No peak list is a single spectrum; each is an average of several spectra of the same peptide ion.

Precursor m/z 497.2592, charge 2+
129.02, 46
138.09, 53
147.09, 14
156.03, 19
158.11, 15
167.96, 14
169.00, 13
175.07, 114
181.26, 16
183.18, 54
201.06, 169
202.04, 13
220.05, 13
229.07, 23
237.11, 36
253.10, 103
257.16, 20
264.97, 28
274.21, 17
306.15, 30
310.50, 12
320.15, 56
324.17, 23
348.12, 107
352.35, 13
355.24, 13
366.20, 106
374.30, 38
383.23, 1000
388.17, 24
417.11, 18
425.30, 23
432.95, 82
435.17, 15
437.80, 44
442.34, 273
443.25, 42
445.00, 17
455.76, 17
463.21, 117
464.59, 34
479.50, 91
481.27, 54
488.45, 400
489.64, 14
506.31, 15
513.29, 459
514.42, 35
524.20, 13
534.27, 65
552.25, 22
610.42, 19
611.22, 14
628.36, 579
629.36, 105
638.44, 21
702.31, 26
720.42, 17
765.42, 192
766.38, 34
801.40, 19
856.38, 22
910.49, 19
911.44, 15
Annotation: y1 at 175.07; a2 at 201.06; b2 at 229.07; b3-H2O at 348.12; b3 at 366.20; y7++ at 383.23; y4-NH3 at 425.30; y8++ at 432.95; y4 at 442.34; y4 iso1 at 443.25; b4-H2O at 463.21; b4 at 481.27; precursor-H2O++ at 488.45; y5 at 513.29; y5 iso1 at 514.42; b5-H2O at 534.27; b5 at 552.25; y6 at 628.36; y6 iso1 at 629.36; b7-H2O at 702.31; y7 at 765.42; y7 iso1 at 766.38
Ranked matches:
1. EVHDAPAVR [confident]
Chemical formula: C42H68N14O14
Theoretical neutral mass: 992.5039 Da
Share of listed intensity explained: 78%
Cleavages seen: 6 of 8
Protein match: Phospholipase A1 (pldA, P0A921)
Protein positions: 27-35
Taxon: Escherichia coli

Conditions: The sample originates from Escherichia coli. Dissociation method: HCD. Expect fragment mass errors of up to 0.5 m/z.